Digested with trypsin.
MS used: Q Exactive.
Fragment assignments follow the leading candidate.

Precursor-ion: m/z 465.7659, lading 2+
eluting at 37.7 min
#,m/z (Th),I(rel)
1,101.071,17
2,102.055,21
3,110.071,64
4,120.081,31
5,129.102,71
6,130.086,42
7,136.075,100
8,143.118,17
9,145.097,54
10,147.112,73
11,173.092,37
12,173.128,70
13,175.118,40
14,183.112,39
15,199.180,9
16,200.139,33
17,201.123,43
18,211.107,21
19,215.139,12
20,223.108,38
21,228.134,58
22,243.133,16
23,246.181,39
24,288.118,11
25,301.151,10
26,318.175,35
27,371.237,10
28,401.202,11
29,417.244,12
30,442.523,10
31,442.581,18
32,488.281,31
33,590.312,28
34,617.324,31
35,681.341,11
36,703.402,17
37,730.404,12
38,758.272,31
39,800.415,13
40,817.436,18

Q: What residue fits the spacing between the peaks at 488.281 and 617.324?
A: Gap: 129.043 | Match: glutamate (E) | Residue mass: 129.043

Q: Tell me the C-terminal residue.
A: That is lysine (K).

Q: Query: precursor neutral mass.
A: It is 929.517 Da, since (m/z − 1.00728) × 2 gives that value.

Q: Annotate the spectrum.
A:
  147.112 y(1) +K
  318.175 y(3) +NG
  417.244 y(4) +V
  488.281 y(5) +A
  617.324 y(6) +E
  730.404 y(7) +I
  817.436 y(8) +S
  201.123 b(2) +LS
  129.102 y(1)-H2O
  130.086 y(1)-NH3
  301.151 y(3)-NH3
  800.415 y(8)-NH3
  183.112 b(2)-H2O
  173.128 a(2)
  401.202 internal SIEA
  102.055 immonium E

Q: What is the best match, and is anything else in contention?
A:
1) LSIEAVNGK	0.99

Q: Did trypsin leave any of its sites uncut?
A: Count: 0.

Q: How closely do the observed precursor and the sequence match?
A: With a calculated m/z of 465.7664, the error comes to -1.0 ppm.